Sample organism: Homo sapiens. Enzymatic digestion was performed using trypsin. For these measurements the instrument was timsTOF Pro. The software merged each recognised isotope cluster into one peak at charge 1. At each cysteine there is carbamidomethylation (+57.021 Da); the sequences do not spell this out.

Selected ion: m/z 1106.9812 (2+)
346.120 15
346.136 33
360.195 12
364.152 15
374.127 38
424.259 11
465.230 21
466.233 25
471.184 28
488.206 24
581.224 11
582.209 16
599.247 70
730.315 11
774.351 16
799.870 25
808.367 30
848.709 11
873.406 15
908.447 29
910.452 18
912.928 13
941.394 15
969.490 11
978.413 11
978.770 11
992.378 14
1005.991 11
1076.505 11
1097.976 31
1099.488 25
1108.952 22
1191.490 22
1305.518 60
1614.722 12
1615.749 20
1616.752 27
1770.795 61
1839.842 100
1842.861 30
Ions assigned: 346.136 -> a4, 374.127 -> b4, 424.259 -> PLVN internal, 471.184 -> b5, 599.247 -> b6, 908.447 -> b9, 992.378 -> y7, 1076.505 -> b11-NH3, 1097.976 -> prec-H2O++, 1305.518 -> y10, 1614.722 -> y13, 1839.842 -> y15
Sequence: DSGNPQPLVNAQCTDDYYR
How sure: probable, 90%
Molecular formula: C92H137N27O35S; Mass error: -0.6 ppm; Bonds covered: 5 of 18; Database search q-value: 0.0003; From protein: Transient receptor potential cation channel subfamily V member 2 (TRPV2, Q9Y5S1); Location: 144-162; Order not fixed by the main ion series: D1-N4, P7-V9, N10-Q12, C13-R19